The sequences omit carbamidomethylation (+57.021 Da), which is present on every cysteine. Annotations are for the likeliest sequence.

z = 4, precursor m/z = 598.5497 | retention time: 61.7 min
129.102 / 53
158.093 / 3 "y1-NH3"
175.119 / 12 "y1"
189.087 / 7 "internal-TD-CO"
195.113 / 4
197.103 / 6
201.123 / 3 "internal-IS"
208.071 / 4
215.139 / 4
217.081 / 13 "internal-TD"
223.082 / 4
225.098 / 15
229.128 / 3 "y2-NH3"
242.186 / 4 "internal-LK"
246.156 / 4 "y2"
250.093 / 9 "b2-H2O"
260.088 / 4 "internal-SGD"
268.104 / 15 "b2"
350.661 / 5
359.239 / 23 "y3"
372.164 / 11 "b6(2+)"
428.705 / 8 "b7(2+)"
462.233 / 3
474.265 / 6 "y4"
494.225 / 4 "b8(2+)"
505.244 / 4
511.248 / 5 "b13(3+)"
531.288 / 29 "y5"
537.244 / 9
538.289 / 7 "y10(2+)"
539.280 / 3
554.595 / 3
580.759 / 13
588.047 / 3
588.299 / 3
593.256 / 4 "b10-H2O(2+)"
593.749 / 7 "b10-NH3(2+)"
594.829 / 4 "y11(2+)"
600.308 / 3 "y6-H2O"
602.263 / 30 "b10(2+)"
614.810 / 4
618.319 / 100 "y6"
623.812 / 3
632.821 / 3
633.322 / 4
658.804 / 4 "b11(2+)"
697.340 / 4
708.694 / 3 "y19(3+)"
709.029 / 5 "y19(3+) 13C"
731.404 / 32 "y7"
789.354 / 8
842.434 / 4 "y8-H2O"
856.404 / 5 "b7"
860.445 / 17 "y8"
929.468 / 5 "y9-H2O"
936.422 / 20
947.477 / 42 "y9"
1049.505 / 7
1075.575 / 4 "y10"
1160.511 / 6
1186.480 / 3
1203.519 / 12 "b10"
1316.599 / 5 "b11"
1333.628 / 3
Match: [Carbamyl]-SHFGRDLMTDLKSEISGDLAR
Confidence in the match: 0.99
PTMs: carbamylation on the N-terminus
Formula: C100H163N31O35S
Theoretical neutral mass: 2390.1649 Da
Mass error: +2.0 ppm
Bonds covered: 15 of 20
Protein: Annexin A6 (ANXA6, P08133)
Organism: Homo sapiens
Neutral mass: 2390.170 Da
Order not fixed by the main ion series: S1-H2, F3-D6, T9-D10

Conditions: Derived from Homo sapiens. Experimental condition: clinical group: histologically normal; time: fetal; material: testis; extract: basic reversed-phase peptide fractionation; method: basic reversed-phase fractionation, LTQ Orbitrap Elite; fraction: 11. Protein digestion was performed with trypsin. Fragmentation type: HCD.